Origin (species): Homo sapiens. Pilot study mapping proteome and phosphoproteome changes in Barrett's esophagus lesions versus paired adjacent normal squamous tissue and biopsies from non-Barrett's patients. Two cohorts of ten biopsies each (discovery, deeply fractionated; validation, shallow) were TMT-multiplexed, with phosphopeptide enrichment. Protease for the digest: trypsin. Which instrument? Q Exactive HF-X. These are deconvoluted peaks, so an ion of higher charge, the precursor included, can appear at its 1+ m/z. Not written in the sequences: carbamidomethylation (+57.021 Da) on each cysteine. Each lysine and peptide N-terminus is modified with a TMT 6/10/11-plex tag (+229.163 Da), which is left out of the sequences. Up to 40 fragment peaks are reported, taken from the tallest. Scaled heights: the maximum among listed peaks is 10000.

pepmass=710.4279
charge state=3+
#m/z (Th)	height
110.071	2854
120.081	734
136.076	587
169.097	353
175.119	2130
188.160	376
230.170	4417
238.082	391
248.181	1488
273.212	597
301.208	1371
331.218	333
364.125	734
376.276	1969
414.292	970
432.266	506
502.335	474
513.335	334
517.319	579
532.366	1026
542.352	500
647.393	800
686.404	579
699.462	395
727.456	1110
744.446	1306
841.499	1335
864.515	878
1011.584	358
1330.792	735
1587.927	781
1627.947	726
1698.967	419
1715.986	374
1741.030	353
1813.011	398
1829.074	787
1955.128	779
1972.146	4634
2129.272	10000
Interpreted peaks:
175.119 → y1+
502.335 → y4+
1330.792 → y10+
1587.927 → y13+
1715.986 → y14+
1829.074 → y15+
301.208 → b1+
414.292 → b2+
542.352 → b3+
686.404 → b5+
1627.947 → b12+
1741.030 → b13+
1698.967 → y14-NH3+
273.212 → a1+
2129.272 → prec+
230.170 → cleaved tag
Top candidate: ALQGSLGGVEKELTLR
Probability: 99%
Formula: C88[13C]8H167N23[15N]2O28
Monoisotopic mass: 2128.2621 Da
Mass error: -0.1 ppm
Protein match: E3 ubiquitin-protein ligase BRE1B (RNF40, O75150)
Location: 837-852
Measured neutral mass: 2128.262 Da
Order not fixed by the main ion series: G4-S5, G7-E12, T14-L15